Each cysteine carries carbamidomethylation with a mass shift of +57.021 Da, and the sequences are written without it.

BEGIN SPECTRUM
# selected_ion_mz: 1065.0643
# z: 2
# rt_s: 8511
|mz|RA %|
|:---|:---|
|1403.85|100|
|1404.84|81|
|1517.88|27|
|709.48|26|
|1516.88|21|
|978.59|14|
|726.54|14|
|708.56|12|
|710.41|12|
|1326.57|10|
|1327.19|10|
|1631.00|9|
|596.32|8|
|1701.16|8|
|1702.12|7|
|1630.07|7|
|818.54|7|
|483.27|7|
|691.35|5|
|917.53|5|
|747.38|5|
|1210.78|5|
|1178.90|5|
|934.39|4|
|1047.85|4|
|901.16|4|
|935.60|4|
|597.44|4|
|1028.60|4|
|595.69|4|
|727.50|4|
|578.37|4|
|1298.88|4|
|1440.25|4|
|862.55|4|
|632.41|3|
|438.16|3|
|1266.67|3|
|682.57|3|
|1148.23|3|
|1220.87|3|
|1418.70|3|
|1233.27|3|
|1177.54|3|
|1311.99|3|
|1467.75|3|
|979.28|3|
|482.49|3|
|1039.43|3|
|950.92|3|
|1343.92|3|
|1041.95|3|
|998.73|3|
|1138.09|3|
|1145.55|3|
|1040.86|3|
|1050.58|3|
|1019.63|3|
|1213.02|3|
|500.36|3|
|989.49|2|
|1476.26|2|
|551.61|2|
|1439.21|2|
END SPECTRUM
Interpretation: NSGGIALLPEFIVADELENK [very strong]
Chemical formula: C95H153N23O32
Mass error: +4.2 ppm
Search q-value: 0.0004
Species: Staphylococcus aureus
Residues whose order the peaks leave open: N1-I5, P9-I12, E16-K20
Fragment matches: 482.49 is b(6)-18 | 483.27 is b(6)-17 | 500.36 is b(6) | 596.32 is b(7)-17 | 597.44 is b(7)-17 M+1 | 632.41 is y(5) | 708.56 is b(8)-18 | 709.48 is b(8)-17 | 710.41 is b(8)-17 M+1 | 726.54 is b(8) | 727.50 is b(8) M+1 | 747.38 is y(6) | 818.54 is y(7) | 917.53 is y(8) | 1311.99 is b(13) | 1403.85 is y(12) | 1404.84 is y(12) M+1 | 1516.88 is y(13) | 1630.07 is y(14) | 1631.00 is y(14) M+1 | 1701.16 is y(15) | 1702.12 is y(15) M+1

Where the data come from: Material from Staphylococcus aureus subsp. aureus str. Newman was analysed. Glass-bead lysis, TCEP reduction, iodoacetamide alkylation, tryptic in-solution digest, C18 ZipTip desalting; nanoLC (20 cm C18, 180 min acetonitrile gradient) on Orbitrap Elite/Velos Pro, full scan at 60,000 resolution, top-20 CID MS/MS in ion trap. Enzymatic digestion was performed using trypsin. The method of fragmentation was CID. Fragments were measured at unit resolution, so match them within 0.5 m/z.